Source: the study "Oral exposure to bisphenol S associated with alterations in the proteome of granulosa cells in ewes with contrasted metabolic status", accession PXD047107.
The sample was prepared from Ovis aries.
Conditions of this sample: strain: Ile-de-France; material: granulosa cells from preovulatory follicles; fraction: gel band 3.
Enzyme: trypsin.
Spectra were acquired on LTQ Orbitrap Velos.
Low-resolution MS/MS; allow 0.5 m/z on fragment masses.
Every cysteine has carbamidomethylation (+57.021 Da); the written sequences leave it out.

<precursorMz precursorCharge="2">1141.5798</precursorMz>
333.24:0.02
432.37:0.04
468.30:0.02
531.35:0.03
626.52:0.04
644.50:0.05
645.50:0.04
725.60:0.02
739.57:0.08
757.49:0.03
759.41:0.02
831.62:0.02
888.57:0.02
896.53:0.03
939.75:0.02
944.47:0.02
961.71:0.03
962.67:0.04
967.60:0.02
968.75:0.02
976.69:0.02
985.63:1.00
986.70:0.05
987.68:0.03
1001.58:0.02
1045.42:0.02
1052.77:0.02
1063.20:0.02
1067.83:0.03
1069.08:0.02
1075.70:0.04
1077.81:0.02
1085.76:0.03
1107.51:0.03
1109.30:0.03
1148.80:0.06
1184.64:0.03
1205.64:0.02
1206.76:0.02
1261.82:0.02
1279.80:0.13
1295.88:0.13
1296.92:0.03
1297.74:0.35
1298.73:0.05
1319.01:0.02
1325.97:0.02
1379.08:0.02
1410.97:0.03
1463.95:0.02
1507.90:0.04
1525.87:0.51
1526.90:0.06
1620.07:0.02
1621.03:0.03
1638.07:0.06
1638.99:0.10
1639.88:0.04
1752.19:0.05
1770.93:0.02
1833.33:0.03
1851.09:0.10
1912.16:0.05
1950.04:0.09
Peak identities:
333.24  y2
432.37  y3
831.62  y7
888.57  y8
985.63  y9
1148.80  y10
1295.88  y11
1410.97  y12
1525.87  y13
1638.99  y14
1912.16  y16
644.50  b6
757.49  b7
1297.74  b11
1638.07  b15
1851.09  b17
1950.04  b18
967.60  y9-H2O
1507.90  y13-H2O
626.52  b6-H2O
739.57  b7-H2O
1279.80  b11-H2O
1620.07  b15-H2O
986.70  y9 13C
1296.92  y11 13C
1298.73  b11 13C
1526.90  y13 13C
1639.88  y14 13C
Peptide call: ATVVCLIN[+0.9840]DFYPGSVNVVWK (98%)
Molecular formula: C106H160N24O30S; Explained intensity: 77%; Cleavages seen: 12 of 19; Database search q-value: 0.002; Taxon: Ovis aries; Residues the ladder does not order: A1-V4, C5-L6, S14-V15, N16-V17, W19-K20